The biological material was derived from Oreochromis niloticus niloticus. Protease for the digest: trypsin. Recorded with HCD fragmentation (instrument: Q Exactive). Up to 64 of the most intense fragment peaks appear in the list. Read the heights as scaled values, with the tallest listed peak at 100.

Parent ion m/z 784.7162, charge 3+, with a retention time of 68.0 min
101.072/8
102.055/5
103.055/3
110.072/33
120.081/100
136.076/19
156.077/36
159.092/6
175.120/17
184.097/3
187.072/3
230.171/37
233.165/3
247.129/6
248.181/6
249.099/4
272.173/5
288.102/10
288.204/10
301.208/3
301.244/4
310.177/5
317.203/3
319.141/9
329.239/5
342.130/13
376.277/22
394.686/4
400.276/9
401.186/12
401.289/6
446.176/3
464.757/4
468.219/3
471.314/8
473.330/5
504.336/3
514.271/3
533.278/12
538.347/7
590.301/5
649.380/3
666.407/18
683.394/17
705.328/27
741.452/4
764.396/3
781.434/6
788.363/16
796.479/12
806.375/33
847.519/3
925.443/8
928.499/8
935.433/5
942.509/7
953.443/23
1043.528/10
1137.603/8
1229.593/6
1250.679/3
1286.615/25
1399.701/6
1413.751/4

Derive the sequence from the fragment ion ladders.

The uncharged mass of the precursor at m/z 784.7162 (3+) is 2351.127 Da.

y ions: C-terminus first, starting mass water plus a proton (19.018):
y1 175.120: +156.102 = R
y2 288.204: +113.084 = L/I
y3 401.289: +113.085 = L/I
y4 538.347: +137.058 = H
y5 666.407: +128.060 = Q
y6 781.434: +115.027 = D
y7 928.499: +147.065 = F
y8 1043.528: +115.029 = D
y(n) 1229.593: +186.065 = possibly W, or A + D, or E + G (order not shown)
y(n) 1286.615: +57.022 = G
y(n) 1399.701: +113.086 = L/I
Step from the last y ion to MH+: 952.43 = an open gap

b ladder as read from the N-terminus, with a proton (1.007) as the base:
b1 317.203: +316.196 = S with the terminal +229.16
b3 533.278: +216.075 = possibly D + T, or E + S (order not shown)
b4 590.301: +57.023 = G
b5 705.328: +115.027 = D
b6 806.375: +101.047 = T
b7 953.443: +147.068 = F

That gives [TMT6plex]-S[216.075]GDTFLG[186.065]DFDQHLLR; these steps do not settle the rest. L stands for leucine or isoleucine, which have the same mass.

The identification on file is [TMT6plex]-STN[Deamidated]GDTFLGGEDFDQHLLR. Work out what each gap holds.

- TN[Deamidated]: calculated 216.075, observed 216.075
- GE: calculated 186.064, observed 186.065
Total: 2351.123 Da calculated, 2351.127 Da from the precursor.

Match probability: 0.98
Peak identities: 101.072 = immonium Q, 102.055 = immonium E, 110.072 = immonium H, 120.081 = immonium F, 175.120 = y1+, 187.072 = int(GE), 230.171 = tag ion, 288.204 = y2+, 317.203 = b1+, 401.289 = y3+, 464.757 = y7++, 533.278 = b3+, 538.347 = y4+, 590.301 = b4+, 649.380 = y5-NH3+, 666.407 = y5+, 705.328 = b5+, 781.434 = y6+, 788.363 = b6-H2O+, 806.375 = b6+, 925.443 = a7+, 928.499 = y7+, 935.433 = b7-H2O+, 953.443 = b7+, 1043.528 = y8+, 1229.593 = y10+, 1286.615 = y11+, 1399.701 = y12+